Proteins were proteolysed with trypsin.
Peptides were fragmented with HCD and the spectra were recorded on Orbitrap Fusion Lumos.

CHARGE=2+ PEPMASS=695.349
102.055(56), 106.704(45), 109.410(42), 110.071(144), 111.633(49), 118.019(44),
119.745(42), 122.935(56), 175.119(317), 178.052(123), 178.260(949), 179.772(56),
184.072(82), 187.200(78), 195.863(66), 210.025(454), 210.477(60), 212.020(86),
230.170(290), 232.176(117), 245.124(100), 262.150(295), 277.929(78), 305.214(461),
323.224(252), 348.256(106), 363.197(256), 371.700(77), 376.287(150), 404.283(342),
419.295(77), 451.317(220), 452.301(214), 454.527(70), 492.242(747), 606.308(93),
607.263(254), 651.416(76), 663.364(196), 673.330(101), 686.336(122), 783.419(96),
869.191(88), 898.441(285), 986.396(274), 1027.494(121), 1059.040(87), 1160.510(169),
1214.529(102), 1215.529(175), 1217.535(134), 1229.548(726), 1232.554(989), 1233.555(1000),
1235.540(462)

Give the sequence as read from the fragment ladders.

Neutral mass 1388.683 Da (precursor m/z 695.349, 2+).

Stepping through the y ions from the C-terminus, beginning from water plus a proton (19.018):
y1 175.119: +156.101 = R
y2 262.150: +87.031 = S
y3 363.197: +101.047 = T
y4 492.242: +129.045 = E
y5 607.263: +115.021 = D
y? 986.396: +379.133 = an unresolved gap
Mass difference, last y ion to MH+: 403.29 = V with the terminal +304.21

b series, N-terminal residue first, counted from a proton (1.007):
b1 404.283: +403.276 = V with the terminal +304.21
b? 783.419: +379.136 = an unresolved gap
b? 898.441: +115.022 = D
b? 1027.494: +129.053 = E
Remaining mass between the last b ion and MH+ - H2O: 344.19 = an unresolved gap

These steps get as far as [TMTpro]-V[379.136]DETSR, leaving the gaps open.

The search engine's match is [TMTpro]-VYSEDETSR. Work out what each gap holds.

- YSE: calculated 379.138, observed 379.136
Whole peptide: calculated 1388.674 Da, measured 1388.683.

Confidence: near certain, 99%
Peak labels:
  102.055 imm(E)
  175.119 y1+
  245.124 y2-NH3+
  262.150 y2+
  305.214 cleaved tag
  363.197 y3+
  376.287 a1+
  404.283 b1+
  492.242 y4+
  607.263 y5+
  686.336 precursor-H2O++
  783.419 b4+
  898.441 b5+
  986.396 y8+
  1027.494 b6+